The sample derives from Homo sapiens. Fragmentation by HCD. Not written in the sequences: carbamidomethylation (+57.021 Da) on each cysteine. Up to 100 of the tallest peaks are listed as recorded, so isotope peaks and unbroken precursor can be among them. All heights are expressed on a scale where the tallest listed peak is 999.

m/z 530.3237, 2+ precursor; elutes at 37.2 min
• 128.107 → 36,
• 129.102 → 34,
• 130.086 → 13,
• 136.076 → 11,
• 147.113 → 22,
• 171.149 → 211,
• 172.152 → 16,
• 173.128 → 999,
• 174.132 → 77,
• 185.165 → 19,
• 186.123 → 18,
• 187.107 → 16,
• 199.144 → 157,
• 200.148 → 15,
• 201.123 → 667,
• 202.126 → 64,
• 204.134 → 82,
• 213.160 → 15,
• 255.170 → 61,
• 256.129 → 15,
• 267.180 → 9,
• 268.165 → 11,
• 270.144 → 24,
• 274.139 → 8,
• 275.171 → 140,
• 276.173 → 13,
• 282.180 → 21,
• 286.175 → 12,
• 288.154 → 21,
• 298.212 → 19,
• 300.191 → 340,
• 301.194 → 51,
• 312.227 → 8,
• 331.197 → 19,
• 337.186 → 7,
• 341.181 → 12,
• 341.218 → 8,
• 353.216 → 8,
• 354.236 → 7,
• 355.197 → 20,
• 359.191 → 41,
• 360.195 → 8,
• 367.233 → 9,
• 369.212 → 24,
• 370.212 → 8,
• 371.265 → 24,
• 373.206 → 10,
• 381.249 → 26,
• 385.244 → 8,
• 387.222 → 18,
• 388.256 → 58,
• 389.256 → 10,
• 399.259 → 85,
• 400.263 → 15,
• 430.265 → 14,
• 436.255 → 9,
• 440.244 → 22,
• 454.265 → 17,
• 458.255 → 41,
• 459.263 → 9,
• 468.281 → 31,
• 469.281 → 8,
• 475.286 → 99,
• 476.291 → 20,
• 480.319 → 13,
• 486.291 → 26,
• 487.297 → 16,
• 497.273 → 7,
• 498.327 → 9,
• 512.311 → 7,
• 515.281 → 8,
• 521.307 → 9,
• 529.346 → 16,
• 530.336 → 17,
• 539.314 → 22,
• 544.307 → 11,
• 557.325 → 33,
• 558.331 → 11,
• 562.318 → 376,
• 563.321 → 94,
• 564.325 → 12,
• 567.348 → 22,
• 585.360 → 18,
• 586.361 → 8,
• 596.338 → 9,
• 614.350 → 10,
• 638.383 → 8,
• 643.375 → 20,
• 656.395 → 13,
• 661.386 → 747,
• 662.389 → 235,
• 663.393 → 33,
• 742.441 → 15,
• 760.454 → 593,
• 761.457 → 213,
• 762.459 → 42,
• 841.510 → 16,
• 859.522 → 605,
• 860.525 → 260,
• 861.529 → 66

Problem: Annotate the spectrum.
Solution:
- y1 +K, 147.113
- y2 +G, 204.134
- y3 +A, 275.171
- y4 +L, 388.256
- y5 +S, 475.286
- y6 +S, 562.318
- y7 +V, 661.386
- y7²⁺, 331.197
- y8 +V, 760.454
- y9 +V, 859.522
- y9²⁺, 430.265
- b2 +SI, 201.123
- b3 +V, 300.191
- b4 +V, 399.259
- b5 +V, 498.327
- b6 +S, 585.360
- y1-H2O, 129.102
- y1-NH3, 130.086
- y2-H2O, 186.123
- y2-NH3, 187.107
- y5-NH3, 458.255
- y6-H2O, 544.307
- y7-H2O, 643.375
- y8-H2O, 742.441
- y9-H2O, 841.510
- b3-H2O, 282.180
- b4-H2O, 381.249
- b5-H2O, 480.319
- b6-H2O, 567.348
- a2, 173.128
- a4, 371.265
- int VV-CO, 171.149
- int IV-CO, 185.165
- int VV, 199.144
- int IV, 213.160
- int VSS-H2O, 256.129
- int VVS-H2O, 268.165
- int SSL-H2O, 270.144
- int VSS, 274.139
- int VVS, 286.175
- int SSL, 288.154
- int VVV, 298.212
- int IVV, 312.227
- int SSLA, 359.191
- int VVSS, 373.206
- int VVVS, 385.244
- int VSSL, 387.222
- int VV-CO 13C, 172.152
- a2 13C, 174.132
- int VV 13C, 200.148
- b2 13C, 202.126
- y3 13C, 276.173
- b3 13C, 301.194
- int SSLA 13C, 360.195
- y4 13C, 389.256
- b4 13C, 400.263
- y5 13C, 476.291
- y6 13C, 563.321
- y6 13C2, 564.325
- b6 13C, 586.361
- y7 13C, 662.389
- y7 13C2, 663.393
- y8 13C, 761.457
- y8 13C2, 762.459
- y9 13C, 860.525
- y9 13C2, 861.529

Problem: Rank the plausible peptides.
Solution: SIVVVSSLAGK
ID confidence: 99%

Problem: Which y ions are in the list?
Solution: y1, y2, y3, y4, y5, y6, y7, y8 and y9.

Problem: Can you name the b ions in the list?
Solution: b2, b3, b4, b5 and b6.

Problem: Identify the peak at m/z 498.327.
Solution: m/z 498.327 = b5; the first 5 residues (SIVVV), charge 1+.